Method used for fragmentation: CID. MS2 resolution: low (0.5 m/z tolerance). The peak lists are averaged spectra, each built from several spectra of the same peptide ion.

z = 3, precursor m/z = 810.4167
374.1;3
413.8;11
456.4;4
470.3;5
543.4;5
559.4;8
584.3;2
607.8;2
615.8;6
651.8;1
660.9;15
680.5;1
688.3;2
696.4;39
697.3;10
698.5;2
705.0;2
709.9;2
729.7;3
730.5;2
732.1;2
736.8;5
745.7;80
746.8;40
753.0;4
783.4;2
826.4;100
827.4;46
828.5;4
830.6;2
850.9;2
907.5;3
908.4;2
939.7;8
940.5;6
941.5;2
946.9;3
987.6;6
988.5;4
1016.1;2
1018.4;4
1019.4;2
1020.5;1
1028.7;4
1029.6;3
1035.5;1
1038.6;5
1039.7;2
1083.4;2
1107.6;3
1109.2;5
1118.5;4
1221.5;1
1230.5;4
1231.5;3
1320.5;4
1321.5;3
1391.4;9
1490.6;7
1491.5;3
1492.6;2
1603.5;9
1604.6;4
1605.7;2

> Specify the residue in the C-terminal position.
R, that is, arginine.

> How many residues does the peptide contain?
21 residues.

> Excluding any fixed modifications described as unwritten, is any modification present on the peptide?
Yes. Reportable: carbamidomethylation on C6.

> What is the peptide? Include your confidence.
EMLPLC(cam)YQEGVAVIPWSPLAR
P(correct): 0.99

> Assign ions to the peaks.
m/z 374.1: b3
m/z 413.8: y7(2+)
m/z 456.4: y4
m/z 470.3: y8(2+)
m/z 543.4: y5
m/z 584.3: b5
m/z 660.9: b11(2+)
m/z 696.4: b12(2+)
m/z 736.8: b13-H2O(2+)
m/z 745.7: b13(2+)
m/z 753.0: y14-H2O(2+)
m/z 826.4: y7
m/z 827.4: y7 isotope
m/z 850.9: b15(2+)
m/z 907.5: b7
m/z 908.4: b7 isotope
m/z 939.7: y8
m/z 987.6: b17(2+)
m/z 1018.4: b8-NH3
m/z 1019.4: b8-NH3 isotope
m/z 1028.7: y18(2+)
m/z 1038.6: y9
m/z 1039.7: y9 isotope
m/z 1221.5: b10
m/z 1320.5: b11
m/z 1321.5: b11 isotope
m/z 1391.4: b12
m/z 1490.6: b13
m/z 1491.5: b13 isotope
m/z 1603.5: b14
m/z 1604.6: b14 isotope

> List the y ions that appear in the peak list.
y4, y5, y7, y8, y9 and y18.

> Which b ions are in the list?
b3, b5, b7, b10, b11, b12, b13, b14, b15 and b17.

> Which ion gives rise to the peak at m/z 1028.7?
The signal at m/z 1028.7 corresponds to y18(2+), namely the last 18 residues (PLCYQEGVAVIPWSPLAR), charge 2+.

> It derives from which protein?
1-deoxyxylulose-5-phosphate synthase YajO (yajO, P77735), residues 196 to 216.